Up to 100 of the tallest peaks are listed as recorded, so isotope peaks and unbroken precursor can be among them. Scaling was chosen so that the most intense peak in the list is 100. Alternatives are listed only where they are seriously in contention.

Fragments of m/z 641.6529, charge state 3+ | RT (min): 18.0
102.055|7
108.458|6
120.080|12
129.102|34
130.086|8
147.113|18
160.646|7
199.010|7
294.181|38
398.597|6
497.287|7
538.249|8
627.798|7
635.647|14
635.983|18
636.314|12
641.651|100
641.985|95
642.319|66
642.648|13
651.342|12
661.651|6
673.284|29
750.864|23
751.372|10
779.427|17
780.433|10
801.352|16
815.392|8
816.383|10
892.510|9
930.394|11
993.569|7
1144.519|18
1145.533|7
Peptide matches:
  NRDTGEQETLKIDEFK (0.99)
Elemental formula: C81H131N23O31 | Precursor error: -0.7 ppm | Share of listed intensity explained: 93% | Bond coverage: 10 of 15 | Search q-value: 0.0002 | Taxon: Eubacterium maltosivorans | Order not shown by the fragments: N1-E6
Fragment assignments:
641.651  p^3
641.985  p^3 iso1
642.319  p^3 iso2
294.181  y2
129.102  y1-H2O
673.284  b6
750.864  b13^2
147.113  y1
1144.519  b10
635.983  p-NH3^3
779.427  y6
801.352  b7
635.647  p-H2O^3
642.648  p^3 iso3
636.314  p-NH3^3 iso1
120.080  imm. F
651.342  y5
930.394  b8
751.372  b13^2 iso1
780.433  y6 iso1
892.510  y7
130.086  y1-NH3
815.392  b14^2
538.249  y4
993.569  y8
497.287  y8^2
627.798  b11-H2O^2
102.055  imm. E

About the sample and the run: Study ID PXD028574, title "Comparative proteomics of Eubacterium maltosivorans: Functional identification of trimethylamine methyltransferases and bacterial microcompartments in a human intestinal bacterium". Sample: Eubacterium maltosivorans. Conditions of this sample: material: cells; medium: basal medium with 2.5 g/L peptone and 2.5 g/L yeast extract; time: late exponential phase. Protein digestion was performed with trypsin. Mass spectrometer Orbitrap Exploris 480, fragmentation HCD.